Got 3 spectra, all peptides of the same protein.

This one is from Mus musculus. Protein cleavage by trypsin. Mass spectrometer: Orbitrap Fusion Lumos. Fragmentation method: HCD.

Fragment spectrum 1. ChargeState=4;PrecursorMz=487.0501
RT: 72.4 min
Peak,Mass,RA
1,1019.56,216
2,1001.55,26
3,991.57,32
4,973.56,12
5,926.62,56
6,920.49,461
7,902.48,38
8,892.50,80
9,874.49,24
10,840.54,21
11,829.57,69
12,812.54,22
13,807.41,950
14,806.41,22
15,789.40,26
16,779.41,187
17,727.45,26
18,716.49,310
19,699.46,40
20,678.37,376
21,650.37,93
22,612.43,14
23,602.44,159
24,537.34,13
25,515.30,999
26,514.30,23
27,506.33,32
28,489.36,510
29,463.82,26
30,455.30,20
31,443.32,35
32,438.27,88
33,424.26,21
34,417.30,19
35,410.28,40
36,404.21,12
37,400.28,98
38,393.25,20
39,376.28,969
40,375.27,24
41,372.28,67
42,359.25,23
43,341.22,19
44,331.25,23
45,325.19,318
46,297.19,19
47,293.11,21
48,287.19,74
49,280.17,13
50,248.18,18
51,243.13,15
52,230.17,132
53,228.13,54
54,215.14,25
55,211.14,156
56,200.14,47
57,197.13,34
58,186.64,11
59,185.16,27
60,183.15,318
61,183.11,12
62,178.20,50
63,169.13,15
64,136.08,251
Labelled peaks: imm. Y 136.08, internal-VP-28 169.13, internal-PI-28 183.15, internal-VP 197.13, internal-IN-28 200.14, internal-PI 211.14, internal-EI-28 215.14, internal-IN 228.13, intact tag 230.17, internal-EI 243.13, b1 287.19, internal-YE 293.11, internal-PIN 325.19, internal-INL 341.22, y1-17 359.25, a2 372.28, y1 376.28, b2 400.28, internal-VPIN 424.26, internal-PINL 438.27, y6-17^2 455.30, y6^2 463.82, y2 489.36, b3 515.30, y3 602.44, a4 650.37, b4 678.37, y4-17 699.46, y4 716.49, a5 779.41, b5-18 789.40, b5 807.41, y5-17 812.54, y5 829.57, a6 892.50, b6-18 902.48, b6 920.49, y6 926.62, a7 991.57, b7-18 1001.55, b7 1019.56
Candidate: [TMT6plex]-GIDYEIVPINLIK[TMT6plex] [very strong]

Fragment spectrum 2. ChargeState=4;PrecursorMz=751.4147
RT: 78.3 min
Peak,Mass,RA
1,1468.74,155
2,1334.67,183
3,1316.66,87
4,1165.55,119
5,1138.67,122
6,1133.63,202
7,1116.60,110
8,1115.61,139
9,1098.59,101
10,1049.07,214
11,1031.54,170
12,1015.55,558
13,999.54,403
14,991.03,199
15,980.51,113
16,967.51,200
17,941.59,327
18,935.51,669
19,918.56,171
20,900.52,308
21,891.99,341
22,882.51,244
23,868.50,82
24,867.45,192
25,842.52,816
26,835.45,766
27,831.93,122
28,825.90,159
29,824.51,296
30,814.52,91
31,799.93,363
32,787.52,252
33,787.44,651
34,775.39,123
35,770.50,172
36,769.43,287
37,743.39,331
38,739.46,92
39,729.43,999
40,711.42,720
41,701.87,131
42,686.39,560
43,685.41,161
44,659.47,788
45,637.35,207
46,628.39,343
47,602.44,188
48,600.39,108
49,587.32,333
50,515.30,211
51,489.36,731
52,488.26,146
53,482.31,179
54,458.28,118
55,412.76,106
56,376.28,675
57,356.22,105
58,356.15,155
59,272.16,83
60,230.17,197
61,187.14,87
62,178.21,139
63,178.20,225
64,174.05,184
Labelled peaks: intact tag 230.17, internal-GIT 272.16, b2 458.28, y4 482.31, b3 515.30, a4 600.39, b4 628.39, y10^2 637.35, y11^2 701.87, b5-18 711.42, b5 729.43, y6 739.46, y12-64^2 743.39, y12^2 775.39, y13-64^2 799.93, a6 814.52, b6-18 824.51, y13^2 831.93, y14-64^2 835.45, b6 842.52, y14^2 867.45, y7 868.50, y16-64^2 935.51, b7 941.59, y16^2 967.51, y8-17 980.51, y17-64^2 999.54, y17^2 1031.54, b9-18 1138.67
Candidate: [TMT6plex]-IDGITIVQSLAIM[Oxidation]EYLEETRPIPR [very strong]

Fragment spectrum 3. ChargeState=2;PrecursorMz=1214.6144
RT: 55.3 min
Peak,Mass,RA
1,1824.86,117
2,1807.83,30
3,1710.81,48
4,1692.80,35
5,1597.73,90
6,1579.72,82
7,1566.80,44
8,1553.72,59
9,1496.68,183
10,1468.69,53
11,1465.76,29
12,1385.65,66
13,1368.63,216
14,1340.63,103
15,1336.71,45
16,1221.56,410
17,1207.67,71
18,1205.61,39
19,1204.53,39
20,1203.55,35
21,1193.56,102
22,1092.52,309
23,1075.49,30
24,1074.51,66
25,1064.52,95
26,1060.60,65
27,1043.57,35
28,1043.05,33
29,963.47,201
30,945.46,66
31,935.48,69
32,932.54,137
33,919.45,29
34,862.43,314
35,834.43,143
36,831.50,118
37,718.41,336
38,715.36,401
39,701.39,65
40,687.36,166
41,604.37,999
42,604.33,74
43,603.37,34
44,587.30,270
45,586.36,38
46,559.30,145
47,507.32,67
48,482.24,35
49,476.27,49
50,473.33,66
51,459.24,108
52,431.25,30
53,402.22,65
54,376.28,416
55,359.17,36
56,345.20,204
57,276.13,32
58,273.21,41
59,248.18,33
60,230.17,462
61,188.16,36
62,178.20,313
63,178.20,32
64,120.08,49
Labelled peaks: imm. F 120.08, intact tag 230.17, internal-QF 276.13, b1 345.20, y1 376.28, b2 402.22, a3 431.25, b3 459.24, y2 507.32, a4 559.30, y3-18 586.36, b4 587.30, y3 604.37, a5 687.36, y4-17 701.39, b5 715.36, y4 718.41, y5 831.50, a6 834.43, b6 862.43, y6 932.54, a7 935.48, b7-18 945.46, b7 963.47, y7-17 1043.57, y7 1060.60, a8 1064.52, b8-18 1074.51, b8-17 1075.49, b8 1092.52, a9 1193.56, b9-18 1203.55, b9-17 1204.53, parent-18^2 1205.61, y8 1207.67, b9 1221.56, y9 1336.71, a10 1340.63, b10 1368.63, y10 1465.76, a11 1468.69, b11 1496.68, y11 1566.80, b12-18 1579.72, b12 1597.73, b13-18 1692.80, b13 1710.81, b14-17 1807.83, b14 1824.86
Candidate: [TMT6plex]-DGGQQFTEEFQTLNPMK[TMT6plex] [very strong]

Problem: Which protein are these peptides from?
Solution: Maleylacetoacetate isomerase (Gstz1, Q9WVL0).

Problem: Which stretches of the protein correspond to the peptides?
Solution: GIDYEIVPINLIK (28-40), DGGQQFTEEFQTLNPMK (41-57), IDGITIVQSLAIMEYLEETRPIPR (64-87).

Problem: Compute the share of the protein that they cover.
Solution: Together they cover 54 out of 216 residues (25%).